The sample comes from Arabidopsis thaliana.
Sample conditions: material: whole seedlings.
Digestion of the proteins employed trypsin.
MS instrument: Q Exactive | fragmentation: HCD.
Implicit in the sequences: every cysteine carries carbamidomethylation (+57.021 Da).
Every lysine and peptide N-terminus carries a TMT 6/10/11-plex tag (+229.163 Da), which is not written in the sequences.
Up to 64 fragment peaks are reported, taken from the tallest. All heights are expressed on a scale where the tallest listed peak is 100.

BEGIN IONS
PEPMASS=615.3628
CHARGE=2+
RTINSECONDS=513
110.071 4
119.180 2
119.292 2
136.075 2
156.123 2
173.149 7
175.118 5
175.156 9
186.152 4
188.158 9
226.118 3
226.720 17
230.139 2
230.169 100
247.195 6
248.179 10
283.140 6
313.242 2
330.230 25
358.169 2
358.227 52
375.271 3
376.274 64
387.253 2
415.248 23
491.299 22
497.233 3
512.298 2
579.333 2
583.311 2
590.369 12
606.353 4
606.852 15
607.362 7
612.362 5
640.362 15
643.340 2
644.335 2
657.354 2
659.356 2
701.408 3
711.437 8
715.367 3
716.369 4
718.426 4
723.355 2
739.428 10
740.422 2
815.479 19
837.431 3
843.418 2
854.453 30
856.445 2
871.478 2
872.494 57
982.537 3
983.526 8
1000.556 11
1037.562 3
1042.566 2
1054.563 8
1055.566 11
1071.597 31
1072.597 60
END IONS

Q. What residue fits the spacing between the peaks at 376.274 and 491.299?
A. Observed 115.025, residue mass 115.027, matched to aspartate (D).

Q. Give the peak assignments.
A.
* 376.274 = y1 +K
* 491.299 = y2 +D
* 590.369 = y3 +V
* 718.426 = y4 +Q
* 815.479 = y5 +P
* 872.494 = y6 +G
* 358.227 = b1 +Q
* 415.248 = b2 +G
* 512.298 = b3 +P
* 640.362 = b4 +Q
* 739.428 = b5 +V
* 854.453 = b6 +D
* 837.431 = b6-NH3
* 330.230 = a1
* 387.253 = a2
* 612.362 = a4
* 711.437 = a5
* 606.353 = p-H2O^2+
* 606.852 = p-NH3^2+
* 226.118 = internal PQ
* 283.140 = internal GPQ
* 230.169 = intact tag
* 607.362 = p-NH3^2+ isotope
* 740.422 = b5 isotope

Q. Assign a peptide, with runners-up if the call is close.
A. QGPQVDK
Posterior probability: 99%

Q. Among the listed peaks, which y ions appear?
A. y1, y2, y3, y4, y5 and y6.